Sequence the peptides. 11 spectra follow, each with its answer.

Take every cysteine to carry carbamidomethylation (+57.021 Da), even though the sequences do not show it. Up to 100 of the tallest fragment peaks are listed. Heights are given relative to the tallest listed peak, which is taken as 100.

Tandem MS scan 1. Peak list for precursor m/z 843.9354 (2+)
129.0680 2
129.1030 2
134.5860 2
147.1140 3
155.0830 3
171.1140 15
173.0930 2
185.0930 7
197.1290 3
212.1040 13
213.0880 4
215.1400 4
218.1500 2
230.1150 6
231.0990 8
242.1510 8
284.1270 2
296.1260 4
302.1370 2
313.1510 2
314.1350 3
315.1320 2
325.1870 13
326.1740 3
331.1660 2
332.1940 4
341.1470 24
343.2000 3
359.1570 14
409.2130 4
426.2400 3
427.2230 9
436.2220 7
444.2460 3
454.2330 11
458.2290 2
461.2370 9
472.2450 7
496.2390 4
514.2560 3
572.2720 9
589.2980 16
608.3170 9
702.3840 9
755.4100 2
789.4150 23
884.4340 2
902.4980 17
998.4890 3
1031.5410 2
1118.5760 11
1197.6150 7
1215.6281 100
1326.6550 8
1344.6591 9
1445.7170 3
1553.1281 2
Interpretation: IGATEPSELSIQENAK (confidence 99%)
Monoisotopic mass: 1685.8472 Da
Intensity explained: 86%
Cleavages seen: 14 of 15
Fragment assignments:
129.0680: int. GA
129.1030: y1-H2O
147.1140: y1
155.0830: int. AT-H2O
171.1140: b2
173.0930: int. AT
185.0930: int. PS
212.1040: int. GAT-H2O
213.0880: int. TE-H2O
218.1500: y2
230.1150: int. GAT
231.0990: int. TE
242.1510: b3
284.1270: int. ATE-H2O
296.1260: int. EPS-H2O
302.1370: int. ATE
314.1350: int. EPS
315.1320: int. ENA
325.1870: b4-H2O
332.1940: y3
343.2000: b4
359.1570: int. GATE
427.2230: int. PSEL
444.2460: a5
454.2330: b5-H2O
458.2290: int. SIQE
461.2370: y4
472.2450: b5
514.2560: int. PSELS
572.2720: y5-NH3
589.2980: y5
608.3170: y11++
702.3840: y6
789.4150: y7
902.4980: y8
1031.5410: y9
1118.5760: y10
1197.6150: y11-H2O
1215.6281: y11
1326.6550: y12-H2O
1344.6591: y12
1445.7170: y13

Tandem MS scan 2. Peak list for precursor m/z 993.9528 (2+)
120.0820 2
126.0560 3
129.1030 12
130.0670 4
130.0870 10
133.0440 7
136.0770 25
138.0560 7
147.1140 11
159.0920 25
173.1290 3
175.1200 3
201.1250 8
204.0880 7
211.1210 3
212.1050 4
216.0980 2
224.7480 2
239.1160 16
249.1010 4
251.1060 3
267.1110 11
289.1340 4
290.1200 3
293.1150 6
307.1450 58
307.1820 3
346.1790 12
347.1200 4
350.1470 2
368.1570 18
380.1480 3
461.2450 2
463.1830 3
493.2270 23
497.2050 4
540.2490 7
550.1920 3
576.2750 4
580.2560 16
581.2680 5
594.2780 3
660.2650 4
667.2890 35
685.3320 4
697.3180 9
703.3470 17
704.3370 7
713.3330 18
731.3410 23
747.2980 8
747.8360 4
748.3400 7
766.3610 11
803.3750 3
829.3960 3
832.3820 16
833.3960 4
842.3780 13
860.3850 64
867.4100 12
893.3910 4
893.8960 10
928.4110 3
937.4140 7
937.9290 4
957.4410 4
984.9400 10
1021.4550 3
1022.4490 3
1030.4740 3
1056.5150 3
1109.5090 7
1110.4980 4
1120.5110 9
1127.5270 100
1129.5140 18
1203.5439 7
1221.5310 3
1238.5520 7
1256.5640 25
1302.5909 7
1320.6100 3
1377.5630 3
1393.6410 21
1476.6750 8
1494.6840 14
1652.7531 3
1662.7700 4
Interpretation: LSYETHEPYTVSSWCK (confidence 99%)
Monoisotopic mass: 1985.8829 Da
Intensity explained: 84%
Cleavages seen: 14 of 15
Fragment assignments:
129.1030: y1-H2O
130.0870: y1-NH3
133.0440: imm. C(cam)
136.0770: imm. Y
147.1140: y1
159.0920: imm. W
173.1290: a2
201.1250: b2
211.1210: int. TH-CO
239.1160: int. TH
249.1010: int. HE-H2O
251.1060: int. SY
267.1110: int. HE
289.1340: y2-H2O
290.1200: y2-NH3
293.1150: int. YE
307.1450: y2
346.1790: b3-H2O
347.1200: int. WC
350.1470: int. ETH-H2O
368.1570: int. ETH
380.1480: int. SYE
461.2450: int. PYTV
493.2270: b4
497.2050: int. ETHE
576.2750: b5-H2O
580.2560: y4
594.2780: b5
667.2890: y5
697.3180: y11++
703.3470: a6
704.3370: b12++
713.3330: b6-H2O
731.3410: b6
747.8360: b13++
748.3400: y6-H2O
766.3610: y6
842.3780: b7-H2O
860.3850: b7
867.4100: y7
893.8960: y14++
928.4110: y15-H2O++
937.4140: y15++
957.4410: b8
984.9400: precursor-H2O++
1030.4740: y8
1109.5090: y9-H2O
1110.4980: y9-NH3
1120.5110: b9
1127.5270: y9
1203.5439: b10-H2O
1238.5520: y10-H2O
1256.5640: y10
1320.6100: b11
1393.6410: y11
1476.6750: b13-H2O
1494.6840: b13
1662.7700: b14-H2O

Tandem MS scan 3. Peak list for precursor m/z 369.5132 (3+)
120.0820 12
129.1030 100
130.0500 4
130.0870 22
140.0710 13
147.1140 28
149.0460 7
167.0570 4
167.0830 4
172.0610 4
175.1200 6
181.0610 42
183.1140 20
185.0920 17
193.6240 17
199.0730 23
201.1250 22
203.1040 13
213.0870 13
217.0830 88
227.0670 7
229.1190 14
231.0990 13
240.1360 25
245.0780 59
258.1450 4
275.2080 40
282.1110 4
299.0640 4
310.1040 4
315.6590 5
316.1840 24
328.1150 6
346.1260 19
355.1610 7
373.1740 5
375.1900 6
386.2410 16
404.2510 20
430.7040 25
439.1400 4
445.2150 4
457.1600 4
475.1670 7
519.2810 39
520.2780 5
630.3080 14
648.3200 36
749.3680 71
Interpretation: LDETEDEKK (confidence 99%)
Monoisotopic mass: 1105.5139 Da
Intensity explained: 55%
Cleavages seen: 7 of 8
Fragment assignments:
129.1030: y1-H2O
130.0870: y1-NH3
147.1140: y1
193.6240: y3-H2O++
201.1250: a2
229.1190: b2
275.2080: y2
315.6590: y5-H2O++
328.1150: int. DET-H2O
346.1260: int. DET
355.1610: int. DEK-H2O
373.1740: int. DEK
375.1900: y6++
386.2410: y3-H2O
404.2510: y3
430.7040: y7-H2O++
475.1670: int. DETE
519.2810: y4
630.3080: y5-H2O
648.3200: y5
749.3680: y6

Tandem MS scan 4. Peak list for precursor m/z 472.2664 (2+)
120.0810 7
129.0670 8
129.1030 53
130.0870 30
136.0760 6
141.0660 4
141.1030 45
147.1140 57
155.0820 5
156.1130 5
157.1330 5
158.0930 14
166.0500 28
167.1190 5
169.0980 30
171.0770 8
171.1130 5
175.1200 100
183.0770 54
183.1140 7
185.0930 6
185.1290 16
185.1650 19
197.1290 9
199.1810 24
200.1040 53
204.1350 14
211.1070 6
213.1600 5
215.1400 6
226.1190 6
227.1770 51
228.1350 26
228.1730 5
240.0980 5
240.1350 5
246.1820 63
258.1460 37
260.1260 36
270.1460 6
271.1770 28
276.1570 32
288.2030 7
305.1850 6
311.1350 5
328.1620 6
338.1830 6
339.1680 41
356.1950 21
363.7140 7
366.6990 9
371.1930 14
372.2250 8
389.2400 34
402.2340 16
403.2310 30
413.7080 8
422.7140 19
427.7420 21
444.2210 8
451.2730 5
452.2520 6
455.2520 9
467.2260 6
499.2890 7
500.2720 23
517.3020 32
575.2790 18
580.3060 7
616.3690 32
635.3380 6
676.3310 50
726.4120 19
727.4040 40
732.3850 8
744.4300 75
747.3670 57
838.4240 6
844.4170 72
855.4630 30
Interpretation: AQQVQIEK (confidence 99%)
Monoisotopic mass: 942.5134 Da
Intensity explained: 40%
Cleavages seen: 6 of 7
Fragment assignments:
129.1030: y1-H2O
130.0870: y1-NH3
147.1140: y1
183.0770: b2-NH3
200.1040: b2
258.1460: y2-H2O
276.1570: y2
311.1350: b3-NH3
328.1620: b3
356.1950: int. QQV
363.7140: y6-H2O++
371.1930: int. QIE
389.2400: y3
427.7420: y7-H2O++
499.2890: y4-H2O
500.2720: y4-NH3
517.3020: y4
616.3690: y5
726.4120: y6-H2O
727.4040: y6-NH3
744.4300: y6
855.4630: y7-NH3

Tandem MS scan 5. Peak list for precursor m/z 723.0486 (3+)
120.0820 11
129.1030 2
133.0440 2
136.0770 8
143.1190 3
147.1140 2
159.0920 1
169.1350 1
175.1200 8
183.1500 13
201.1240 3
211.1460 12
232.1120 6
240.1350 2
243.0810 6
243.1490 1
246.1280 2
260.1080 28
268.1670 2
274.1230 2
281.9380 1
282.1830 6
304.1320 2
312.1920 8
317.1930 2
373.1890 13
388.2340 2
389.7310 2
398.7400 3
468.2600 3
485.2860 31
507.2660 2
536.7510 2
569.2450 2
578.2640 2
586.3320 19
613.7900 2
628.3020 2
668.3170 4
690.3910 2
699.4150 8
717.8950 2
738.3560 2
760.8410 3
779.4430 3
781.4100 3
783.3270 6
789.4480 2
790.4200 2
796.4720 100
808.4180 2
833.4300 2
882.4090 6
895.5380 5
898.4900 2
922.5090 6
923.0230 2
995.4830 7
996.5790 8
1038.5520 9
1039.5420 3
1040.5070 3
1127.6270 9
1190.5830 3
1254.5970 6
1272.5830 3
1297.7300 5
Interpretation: VCLVGM(ox)GHGIMTVPLTPAAAR (confidence 99%)
Monoisotopic mass: 2166.1112 Da
Intensity explained: 72%
Cleavages seen: 14 of 20
Fragment assignments:
133.0440: imm. C(cam)
175.1200: y1
183.1500: int. PL-CO
201.1240: int. TV
211.1460: int. PL
232.1120: a2
240.1350: int. PAA
243.1490: y5++
246.1280: int. CL-CO
260.1080: b2
274.1230: int. CL
304.1320: int. VGM(ox)
312.1920: int. PLT
317.1930: y3
373.1890: b3
388.2340: y4
389.7310: y8-H2O++
398.7400: y8++
468.2600: y5-NH3
485.2860: y5
586.3320: y6
699.4150: y7
717.8950: y14++
779.4430: y8-NH3
796.4720: y8
895.5380: y9
996.5790: y10
1040.5070: b10
1127.6270: y11
1254.5970: b12-H2O
1272.5830: b12
1297.7300: y13

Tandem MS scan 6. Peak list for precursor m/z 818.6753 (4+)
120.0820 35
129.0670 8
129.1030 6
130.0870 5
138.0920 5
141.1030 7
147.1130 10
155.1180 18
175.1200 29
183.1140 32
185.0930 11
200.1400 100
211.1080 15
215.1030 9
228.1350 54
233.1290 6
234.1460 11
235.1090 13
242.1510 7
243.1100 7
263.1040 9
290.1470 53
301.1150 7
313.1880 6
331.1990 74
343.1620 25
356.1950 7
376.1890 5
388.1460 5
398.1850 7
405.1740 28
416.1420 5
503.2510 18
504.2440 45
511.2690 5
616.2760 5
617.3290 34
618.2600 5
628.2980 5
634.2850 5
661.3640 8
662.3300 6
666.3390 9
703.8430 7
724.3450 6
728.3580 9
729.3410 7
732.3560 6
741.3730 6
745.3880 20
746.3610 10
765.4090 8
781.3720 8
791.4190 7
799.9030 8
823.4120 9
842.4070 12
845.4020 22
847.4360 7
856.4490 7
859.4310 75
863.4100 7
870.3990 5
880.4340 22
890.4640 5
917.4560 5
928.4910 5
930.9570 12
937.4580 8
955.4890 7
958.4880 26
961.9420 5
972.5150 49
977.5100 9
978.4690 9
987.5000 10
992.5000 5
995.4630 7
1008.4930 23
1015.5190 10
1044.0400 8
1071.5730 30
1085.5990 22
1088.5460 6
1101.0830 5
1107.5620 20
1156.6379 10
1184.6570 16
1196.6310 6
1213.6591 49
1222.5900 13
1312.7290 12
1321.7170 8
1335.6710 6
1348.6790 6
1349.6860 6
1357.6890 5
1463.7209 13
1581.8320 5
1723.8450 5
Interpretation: NLDFLEMWRPFLQPYHLIIVQDGDPSK (confidence 99%)
Monoisotopic mass: 3270.6536 Da
Intensity explained: 38%
Cleavages seen: 15 of 26
Fragment assignments:
120.0820: imm. F
129.1030: y1-H2O
130.0870: y1-NH3
147.1130: y1
200.1400: a2
211.1080: b2-NH3
215.1030: y4-NH3++
228.1350: b2
234.1460: y2
301.1150: int. QDG
313.1880: y3-H2O
331.1990: y3
343.1620: b3
376.1890: int. LDF
398.1850: int. PYH
416.1420: int. QDGD
503.2510: y5
511.2690: int. PYHL
661.3640: y12++
732.3560: b6
791.4190: y14++
845.4020: y8
847.4360: y21+++
863.4100: b7
890.4640: y22+++
958.4880: y9
1015.5190: y25+++
1071.5730: y10
1184.6570: y11
1196.6310: y20-NH3++
1321.7170: y12
1581.8320: y14

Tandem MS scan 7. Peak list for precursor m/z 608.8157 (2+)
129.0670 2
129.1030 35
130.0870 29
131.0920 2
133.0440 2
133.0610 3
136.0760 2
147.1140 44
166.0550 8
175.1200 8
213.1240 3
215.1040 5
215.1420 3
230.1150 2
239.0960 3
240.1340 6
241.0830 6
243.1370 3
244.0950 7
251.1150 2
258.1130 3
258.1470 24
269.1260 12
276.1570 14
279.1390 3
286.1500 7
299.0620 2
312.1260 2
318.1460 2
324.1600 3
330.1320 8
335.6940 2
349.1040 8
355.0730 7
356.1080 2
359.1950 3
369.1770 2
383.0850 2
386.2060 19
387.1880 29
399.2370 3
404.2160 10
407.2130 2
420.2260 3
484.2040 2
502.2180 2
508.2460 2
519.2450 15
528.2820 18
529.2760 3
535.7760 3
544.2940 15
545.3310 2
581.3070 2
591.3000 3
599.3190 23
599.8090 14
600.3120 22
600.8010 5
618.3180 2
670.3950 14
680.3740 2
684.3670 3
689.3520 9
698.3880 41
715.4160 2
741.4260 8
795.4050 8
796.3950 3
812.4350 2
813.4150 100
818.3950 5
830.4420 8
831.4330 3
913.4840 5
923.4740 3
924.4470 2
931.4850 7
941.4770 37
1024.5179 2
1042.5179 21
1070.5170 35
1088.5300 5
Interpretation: ERIEAVDQEK (confidence 99%)
Monoisotopic mass: 1215.6095 Da
Intensity explained: 79%
Cleavages seen: 9 of 9
Fragment assignments:
129.1030: y1-H2O
130.0870: y1-NH3
131.0920: y1-NH3 isotope
147.1140: y1
215.1040: int. VD
215.1420: int. IE-CO
243.1370: int. IE
244.0950: int. DQ
258.1470: y2-H2O
269.1260: b2-NH3
276.1570: y2
286.1500: b2
386.2060: y3-H2O
387.1880: y3-NH3
399.2370: b3
404.2160: y3
407.2130: b7++
502.2180: y4-NH3
519.2450: y4
528.2820: b4
535.7760: y9-NH3++
544.2940: y9++
581.3070: b5-H2O
599.3190: b5
599.8090: precursor-H2O++
618.3180: y5
670.3950: a6
680.3740: b6-H2O
689.3520: y6
698.3880: b6
795.4050: b7-H2O
796.3950: b7-NH3
813.4150: b7
818.3950: y7
913.4840: a8
924.4470: b8-NH3
931.4850: y8
941.4770: b8
1042.5179: a9
1070.5170: b9

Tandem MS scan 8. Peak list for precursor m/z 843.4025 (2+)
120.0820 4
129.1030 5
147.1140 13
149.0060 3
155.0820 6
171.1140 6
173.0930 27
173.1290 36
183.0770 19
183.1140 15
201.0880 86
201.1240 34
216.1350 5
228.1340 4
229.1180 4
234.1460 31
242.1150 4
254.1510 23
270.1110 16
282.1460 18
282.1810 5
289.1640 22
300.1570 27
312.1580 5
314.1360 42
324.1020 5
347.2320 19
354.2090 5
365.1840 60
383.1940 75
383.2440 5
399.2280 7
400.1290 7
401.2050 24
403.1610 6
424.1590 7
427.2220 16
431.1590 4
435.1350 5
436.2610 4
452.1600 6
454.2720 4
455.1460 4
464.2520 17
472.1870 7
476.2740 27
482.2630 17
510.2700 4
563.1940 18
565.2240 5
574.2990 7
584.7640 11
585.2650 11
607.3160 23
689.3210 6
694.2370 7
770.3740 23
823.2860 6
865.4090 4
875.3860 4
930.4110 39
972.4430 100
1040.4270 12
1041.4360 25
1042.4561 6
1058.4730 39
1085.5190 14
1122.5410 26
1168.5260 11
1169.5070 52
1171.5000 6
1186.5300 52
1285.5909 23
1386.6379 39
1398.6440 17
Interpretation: EAVTVQQCYMELSK (confidence 99%)
Monoisotopic mass: 1684.7800 Da
Intensity explained: 62%
Cleavages seen: 12 of 13
Fragment assignments:
129.1030: y1-H2O
147.1140: y1
171.1140: int. AV
173.0930: a2
173.1290: int. VT-CO
183.0770: b2-H2O
183.1140: int. VT-H2O
201.0880: b2
201.1240: int. VT
216.1350: y2-H2O
228.1340: int. VQ
234.1460: y2
282.1460: b3-H2O
300.1570: b3
324.1020: int. CY
347.2320: y3
383.1940: b4-H2O
401.2050: b4
424.1590: int. YME
452.1600: int. QCY
455.1460: int. CYM
476.2740: y4
482.2630: b5-H2O
584.7640: y9-H2O++
585.2650: y9-H2O++ isotope
607.3160: y5
770.3740: y6
930.4110: y7
1041.4360: y8-NH3
1058.4730: y8
1168.5260: y9-H2O
1169.5070: y9-NH3
1186.5300: y9
1285.5909: y10
1386.6379: y11

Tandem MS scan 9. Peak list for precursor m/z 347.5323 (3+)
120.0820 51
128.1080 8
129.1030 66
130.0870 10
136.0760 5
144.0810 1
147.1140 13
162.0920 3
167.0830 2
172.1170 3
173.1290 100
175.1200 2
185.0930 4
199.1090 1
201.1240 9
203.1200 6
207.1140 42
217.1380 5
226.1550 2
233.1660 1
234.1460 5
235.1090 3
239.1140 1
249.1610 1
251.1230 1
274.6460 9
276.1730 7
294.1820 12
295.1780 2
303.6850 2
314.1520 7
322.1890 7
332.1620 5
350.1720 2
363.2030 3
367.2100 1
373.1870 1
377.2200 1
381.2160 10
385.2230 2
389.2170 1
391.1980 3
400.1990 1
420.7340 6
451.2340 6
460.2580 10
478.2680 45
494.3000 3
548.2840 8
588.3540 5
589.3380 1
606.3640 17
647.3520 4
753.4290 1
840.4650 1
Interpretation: SLSFKPSFK (confidence 99%)
Monoisotopic mass: 1039.5702 Da
Intensity explained: 82%
Cleavages seen: 7 of 8
Fragment assignments:
120.0820: imm. F
129.1030: y1-H2O
130.0870: y1-NH3
147.1140: y1
167.0830: int. PS-H2O
173.1290: a2
185.0930: int. PS
201.1240: b2
207.1140: int. SF-CO
226.1550: int. KP
235.1090: int. SF
276.1730: y2-H2O
294.1820: y2
303.6850: y5++
314.1520: int. PSF-H2O
332.1620: int. PSF
363.2030: y3-H2O
377.2200: y6++
381.2160: y3
420.7340: y7++
460.2580: y4-H2O
478.2680: y4
588.3540: y5-H2O
589.3380: y5-NH3
606.3640: y5
753.4290: y6
840.4650: y7

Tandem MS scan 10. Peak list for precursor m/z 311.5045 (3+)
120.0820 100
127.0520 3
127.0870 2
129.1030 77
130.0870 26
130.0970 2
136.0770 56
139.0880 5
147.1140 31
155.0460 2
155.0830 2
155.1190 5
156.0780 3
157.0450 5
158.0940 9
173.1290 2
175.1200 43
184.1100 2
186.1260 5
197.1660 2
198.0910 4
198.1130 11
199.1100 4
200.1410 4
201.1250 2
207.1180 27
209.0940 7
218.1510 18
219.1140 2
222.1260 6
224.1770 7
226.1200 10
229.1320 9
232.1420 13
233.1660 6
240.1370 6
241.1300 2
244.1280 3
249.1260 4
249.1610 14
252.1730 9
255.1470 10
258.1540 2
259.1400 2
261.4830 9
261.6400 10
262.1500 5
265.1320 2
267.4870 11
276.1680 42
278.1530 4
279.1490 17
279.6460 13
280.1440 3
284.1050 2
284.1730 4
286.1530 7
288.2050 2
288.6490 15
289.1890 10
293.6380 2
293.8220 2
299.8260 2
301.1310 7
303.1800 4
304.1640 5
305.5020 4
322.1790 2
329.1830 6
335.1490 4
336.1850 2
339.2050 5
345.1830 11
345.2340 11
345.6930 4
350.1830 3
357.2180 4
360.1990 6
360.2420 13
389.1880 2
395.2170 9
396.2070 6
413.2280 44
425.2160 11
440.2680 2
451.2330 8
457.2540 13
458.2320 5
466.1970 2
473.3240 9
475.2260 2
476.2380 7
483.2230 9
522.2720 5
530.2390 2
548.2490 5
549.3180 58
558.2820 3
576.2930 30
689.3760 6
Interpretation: DKLYHTR (confidence 99%)
Monoisotopic mass: 931.4876 Da
Intensity explained: 32%
Cleavages seen: 5 of 6
Fragment assignments:
136.0770: imm. Y
158.0940: y1-NH3
175.1200: y1
198.1130: y3-H2O++
207.1180: y3++
226.1200: b2-H2O
244.1280: b2
258.1540: y2-H2O
259.1400: y2-NH3
276.1680: y2
279.6460: y4-H2O++
288.6490: y4++
305.5020: precursor-H2O+++
336.1850: y5-H2O++
339.2050: b3-H2O
357.2180: b3
395.2170: y3-H2O
413.2280: y3
558.2820: y4-H2O
576.2930: y4
689.3760: y5

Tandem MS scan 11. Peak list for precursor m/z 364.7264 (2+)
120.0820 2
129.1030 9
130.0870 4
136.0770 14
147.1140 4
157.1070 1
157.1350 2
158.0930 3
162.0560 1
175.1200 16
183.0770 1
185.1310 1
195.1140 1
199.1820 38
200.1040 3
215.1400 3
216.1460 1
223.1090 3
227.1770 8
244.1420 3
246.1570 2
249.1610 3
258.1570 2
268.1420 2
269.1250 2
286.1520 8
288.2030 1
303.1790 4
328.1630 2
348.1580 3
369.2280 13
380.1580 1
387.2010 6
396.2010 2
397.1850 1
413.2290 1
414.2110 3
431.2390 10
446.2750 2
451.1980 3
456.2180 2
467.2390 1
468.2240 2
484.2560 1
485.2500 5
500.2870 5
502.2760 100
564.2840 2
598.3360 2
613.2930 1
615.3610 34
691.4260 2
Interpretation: ILAAANR (confidence 90%)
Monoisotopic mass: 727.4341 Da
Intensity explained: 65%
Cleavages seen: 4 of 6
Fragment assignments:
157.1350: int. LA-CO
158.0930: y1-NH3
175.1200: y1
185.1310: int. LA
199.1820: a2
227.1770: b2
328.1630: int. AAAN
413.2290: y4-H2O
414.2110: y4-NH3
431.2390: y4
485.2500: y5-NH3
502.2760: y5
598.3360: y6-NH3
615.3610: y6

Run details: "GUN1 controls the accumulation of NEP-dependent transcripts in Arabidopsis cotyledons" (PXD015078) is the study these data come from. The biological material was derived from Arabidopsis thaliana. The proteins had been digested by trypsin. The instrument used was Q Exactive.